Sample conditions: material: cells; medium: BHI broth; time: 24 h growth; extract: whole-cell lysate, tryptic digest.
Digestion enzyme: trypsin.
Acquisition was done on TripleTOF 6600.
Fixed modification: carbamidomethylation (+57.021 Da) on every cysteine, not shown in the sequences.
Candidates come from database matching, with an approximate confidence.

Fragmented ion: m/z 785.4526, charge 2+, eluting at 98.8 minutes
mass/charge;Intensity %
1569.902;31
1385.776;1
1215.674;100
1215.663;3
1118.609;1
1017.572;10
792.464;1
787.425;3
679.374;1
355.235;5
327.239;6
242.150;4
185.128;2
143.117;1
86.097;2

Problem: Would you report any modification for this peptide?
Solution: Modifications to report: none.

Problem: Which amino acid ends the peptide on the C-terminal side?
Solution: Arginine, symbol R.

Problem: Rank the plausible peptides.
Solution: ALGIPTPQILDLYR
Est. probability: 99%

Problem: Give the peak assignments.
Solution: 86.097 is immonium L/I, 185.128 is b2, 242.150 is b3, 327.239 is a4, 355.235 is b4, 679.374 is y5, 792.464 is y6, 1017.572 is y8, 1118.609 is y9, 1215.674 is y10, 1385.776 is y12, 1569.902 is parent

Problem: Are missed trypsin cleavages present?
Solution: Missed cleavages: none.